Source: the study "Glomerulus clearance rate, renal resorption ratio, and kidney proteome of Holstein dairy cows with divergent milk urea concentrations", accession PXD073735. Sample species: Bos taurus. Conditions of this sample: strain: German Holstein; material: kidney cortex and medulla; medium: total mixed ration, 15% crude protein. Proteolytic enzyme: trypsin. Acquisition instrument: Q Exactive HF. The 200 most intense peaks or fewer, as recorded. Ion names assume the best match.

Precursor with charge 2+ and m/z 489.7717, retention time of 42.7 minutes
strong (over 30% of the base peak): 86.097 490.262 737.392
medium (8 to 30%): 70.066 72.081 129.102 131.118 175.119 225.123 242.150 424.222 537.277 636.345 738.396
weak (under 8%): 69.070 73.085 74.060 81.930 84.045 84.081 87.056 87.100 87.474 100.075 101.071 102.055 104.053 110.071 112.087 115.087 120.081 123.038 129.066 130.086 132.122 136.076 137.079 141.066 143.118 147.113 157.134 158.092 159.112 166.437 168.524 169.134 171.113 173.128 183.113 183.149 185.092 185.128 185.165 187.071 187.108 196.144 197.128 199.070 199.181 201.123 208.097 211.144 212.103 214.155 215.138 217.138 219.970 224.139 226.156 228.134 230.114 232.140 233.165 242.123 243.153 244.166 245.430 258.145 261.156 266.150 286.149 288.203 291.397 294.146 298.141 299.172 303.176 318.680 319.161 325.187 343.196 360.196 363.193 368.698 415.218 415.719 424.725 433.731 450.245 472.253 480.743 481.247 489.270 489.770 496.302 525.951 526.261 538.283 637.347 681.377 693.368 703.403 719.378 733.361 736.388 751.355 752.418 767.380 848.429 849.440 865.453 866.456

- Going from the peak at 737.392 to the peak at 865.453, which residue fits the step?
  The residue mass of glutamine (Q) is 128.059, which matches the gap of 128.061.

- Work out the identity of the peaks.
  y1 +R 175.119
y2 +G 232.140
y3 +A 303.176
y4 +F 450.245
y5 +S 537.277
y6 +V 636.345
y6 2+ 318.680
y7 +T 737.392
y8 +Q 865.453
b2 +IQ 242.150
b3 +T 343.196
y1-NH3 158.092
y3-NH3 286.149
y7-H2O 719.378
y7-H2O 2+ 360.196
y8-NH3 848.429
y8-H2O 2+ 424.222
b2-H2O 224.139
b2-NH3 225.123
b3-H2O 325.187
a2 214.155
p 2+ 489.770
internal AG 129.066
internal VS-CO 159.112
internal TV-CO 173.128
internal TV-H2O 183.113
internal VS 187.108
internal TV 201.123
internal QT-H2O 212.103
internal QT 230.114
V immonium 72.081
T immonium 74.060
Q-NH3 immonium 84.045
L/I immonium 86.097
Q immonium 101.071
R-NH3 immonium 112.087
F immonium 120.081
V immonium 13C 73.085
L/I immonium 13C 87.100
b2 13C 243.153
y8-H2O 2+ 13C 424.725
y5 13C 538.283
y6 13C 637.347
y7 13C 738.396
y8 13C 866.456

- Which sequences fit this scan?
  IQTVSFAGR
Certainty: 99%
Other candidates: none in contention

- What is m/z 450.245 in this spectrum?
  Peak at m/z 450.245, assigned y4: the last 4 residues (FAGR), charge 1+.

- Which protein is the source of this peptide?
  Amine oxidase [copper-containing] 3 (AOC3, Q9TTK6), residues 605 to 613; number of other genes with the same peptide: 1.

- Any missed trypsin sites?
  No.